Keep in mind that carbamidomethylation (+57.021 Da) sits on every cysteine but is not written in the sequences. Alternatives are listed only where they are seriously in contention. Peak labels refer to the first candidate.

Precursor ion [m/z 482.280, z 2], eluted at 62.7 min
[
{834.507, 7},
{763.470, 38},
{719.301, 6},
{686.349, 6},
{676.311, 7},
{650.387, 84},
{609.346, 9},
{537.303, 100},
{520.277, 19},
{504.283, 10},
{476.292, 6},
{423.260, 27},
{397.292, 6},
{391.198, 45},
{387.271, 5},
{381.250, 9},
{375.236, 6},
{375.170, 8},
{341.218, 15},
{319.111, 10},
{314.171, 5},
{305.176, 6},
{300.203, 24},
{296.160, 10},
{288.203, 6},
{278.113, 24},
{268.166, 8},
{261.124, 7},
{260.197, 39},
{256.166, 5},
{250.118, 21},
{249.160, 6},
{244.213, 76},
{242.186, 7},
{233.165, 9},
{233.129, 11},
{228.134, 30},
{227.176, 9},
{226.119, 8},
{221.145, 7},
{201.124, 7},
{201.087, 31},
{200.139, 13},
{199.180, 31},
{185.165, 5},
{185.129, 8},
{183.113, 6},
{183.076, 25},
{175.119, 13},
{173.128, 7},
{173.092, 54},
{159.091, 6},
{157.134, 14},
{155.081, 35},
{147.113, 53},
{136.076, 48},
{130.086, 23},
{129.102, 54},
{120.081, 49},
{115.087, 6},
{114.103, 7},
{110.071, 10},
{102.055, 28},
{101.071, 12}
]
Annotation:
102.055  a1+
129.102  y1-H2O+
130.086  y1-NH3+
136.076  immonium Y
147.113  y1+
157.134  internal AL-CO
173.092  a2+
183.076  b2-H2O+
185.129  internal AL
199.180  internal LI-CO
200.139  internal IN-CO
201.087  b2+
227.176  internal LI
228.134  internal IN
242.186  y2-H2O+
250.118  internal NY-CO
260.197  y2+
278.113  internal NY
296.160  b3-H2O+
314.171  b3+
341.218  internal LIN
391.198  internal INY
423.260  y3+
504.283  internal LINY
520.277  y4-NH3+
537.303  y4+
650.387  y5+
686.349  b6-H2O+
763.470  y6+
834.507  y7+
Proposed sequence: EALINYLK
Match probability: 99%
Modified residues: none
Molecular formula: C45H74N10O13
Theoretical neutral mass: 962.5437 Da
Share of listed intensity explained: 68%
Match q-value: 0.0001
Source protein: Uncharacterized protein (EHI_182570, C4LV38)
Position in protein: 397-404
Precursor neutral mass: 962.545 Da
Order not shown by the fragments: none

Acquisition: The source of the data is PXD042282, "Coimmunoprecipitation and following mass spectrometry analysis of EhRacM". The origin of the sample is Entamoeba histolytica HM-1:IMSS. Sample details: strain: HM-1:IMSS; material: trophozoites; genotype: empty vector (pEhEx-HA mock); treatment: DSP crosslinking; medium: BIS medium; extract: anti-HA co-immunoprecipitation eluate. Digestion was done with trypsin. The instrument in this experiment was Orbitrap Fusion Lumos.